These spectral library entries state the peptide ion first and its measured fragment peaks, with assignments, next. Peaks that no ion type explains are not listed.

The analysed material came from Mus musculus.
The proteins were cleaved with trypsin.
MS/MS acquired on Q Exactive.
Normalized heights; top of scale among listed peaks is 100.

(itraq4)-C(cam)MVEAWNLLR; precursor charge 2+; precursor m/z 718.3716
102.055	8	E immonium
133.043	10	C(cam) immonium
145.108	49	whole tag
158.092	15	y1-NH3
159.092	33	W immonium
175.119	100	y1
271.176	10	y2-NH3
277.145	30	a1
288.203	11	y2
305.140	42	b1
408.184	9	a2
436.180	25	b2
535.249	22	b3
664.291	21	b4
701.408	14	y5
735.326	27	b5
772.449	40	y6
901.487	36	y7
1000.559	34	y8
1131.596	42	y9
Posterior probability: 99%

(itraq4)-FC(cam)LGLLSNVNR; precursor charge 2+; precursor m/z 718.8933
112.087	6	R-NH3 immonium
120.081	16	F immonium
133.043	6	C(cam) immonium
145.109	100	whole tag
158.092	13	y1-NH3
175.119	60	y1
202.082	9	int SN
214.119	6	int NV
264.183	22	a1
272.135	21	y2-NH3
284.197	8	int LGL
289.162	8	y2
292.178	45	b1
315.165	6	int LSN
331.143	15	int C(cam)LG
388.230	8	y3
424.213	25	a2
444.227	8	int C(cam)LGL
452.208	46	b2
485.245	10	y4-NH3
502.274	9	y4
537.297	13	a3
565.293	17	b3
589.305	26	y5
622.314	49	b4
702.389	30	y6
707.403	11	a5
735.398	31	b5
815.473	14	y7
848.487	8	b6
855.470	8	y8-NH3
872.495	97	y8
985.579	47	y9
1128.579	8	y10-NH3
1145.609	85	y10
Posterior probability: 99%

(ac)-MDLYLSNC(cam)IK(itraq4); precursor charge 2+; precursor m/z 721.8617
104.053	6	M immonium
133.043	6	C(cam) immonium
136.076	28	Y immonium
145.109	22	whole tag
146.063	9	a1
173.128	4	int LS-CO
174.058	24	b1
201.123	12	int LS
289.085	42	b2
291.215	100	y1
374.174	20	a3
402.169	33	b3
404.299	14	y2
564.332	14	y3
565.230	5	b4
678.376	11	y4
748.378	5	y5-NH3
765.405	41	y5
860.478	8	y6-H2O
878.492	25	y6
1024.529	5	y7-NH3
1041.553	13	y7
Posterior probability: 99%

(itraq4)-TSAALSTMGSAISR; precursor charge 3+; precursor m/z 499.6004
104.053	11	M immonium
145.109	16	whole tag
158.092	7	y1-NH3
175.119	29	y1
245.124	8	y2-NH3
246.156	5	b1
262.151	7	y2
375.235	9	y3
376.231	7	a3
404.226	37	b3
446.272	12	y4
447.269	9	a4
475.263	100	b4
533.304	16	y5
560.354	5	a5
572.315	8	y6-H2O
588.348	26	b5
590.326	85	y6
657.369	29	b6-H2O
675.380	5	b6
721.367	23	y7
758.418	8	b7-H2O
822.414	8	y8
Posterior probability: 99%